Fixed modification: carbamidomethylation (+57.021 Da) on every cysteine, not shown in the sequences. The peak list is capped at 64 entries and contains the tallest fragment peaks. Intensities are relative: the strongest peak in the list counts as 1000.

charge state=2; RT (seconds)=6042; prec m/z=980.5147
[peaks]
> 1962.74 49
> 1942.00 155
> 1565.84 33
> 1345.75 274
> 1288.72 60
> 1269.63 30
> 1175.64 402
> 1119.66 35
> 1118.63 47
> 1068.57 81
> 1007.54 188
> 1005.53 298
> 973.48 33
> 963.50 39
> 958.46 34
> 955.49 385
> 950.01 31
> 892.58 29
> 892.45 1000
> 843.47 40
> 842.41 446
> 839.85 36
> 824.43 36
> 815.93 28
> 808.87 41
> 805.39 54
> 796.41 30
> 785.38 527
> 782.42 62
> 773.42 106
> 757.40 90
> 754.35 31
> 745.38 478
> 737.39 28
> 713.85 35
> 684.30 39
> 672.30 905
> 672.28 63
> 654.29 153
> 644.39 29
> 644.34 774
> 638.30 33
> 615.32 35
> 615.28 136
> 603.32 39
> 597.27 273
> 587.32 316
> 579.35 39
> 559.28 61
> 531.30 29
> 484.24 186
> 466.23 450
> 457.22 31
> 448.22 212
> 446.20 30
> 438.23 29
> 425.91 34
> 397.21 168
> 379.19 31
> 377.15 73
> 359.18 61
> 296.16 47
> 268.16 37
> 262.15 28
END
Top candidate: (pyro)-QALTSMGLGLLFTGPDLSR (0.99)
Molecular formula: C87H142N22O27S
Theoretical neutral mass: 1959.0135 Da
Precursor error: +0.7 ppm
Matched intensity: 79%
Backbone bonds with an ion: 13 of 18
Neutral mass: 1959.015 Da
Stretches of unproven order: Q1-L3, P15-L17, S18-R19
Annotation: 892.45 y(8); 672.30 b(7); 644.34 y(6); 785.38 b(8); 745.38 y(7); 466.23 b(5)-H2O; 842.41 b(9); 1175.64 y(11); 955.49 b(10); 587.32 y(5); 1005.53 y(9); 1345.75 y(13); 597.27 b(6)-H2O; 484.24 b(5); 397.21 b(4); 654.29 b(7)-H2O; 615.28 b(6); 1068.57 b(11); 782.42 y(15)++; 1288.72 y(12); 296.16 b(3); 268.16 a(3); 824.43 y(16)-NH3++; 379.19 b(4)-H2O; 262.15 y(2)

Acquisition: Enzyme: trypsin. The peptides were measured on timsTOF Pro.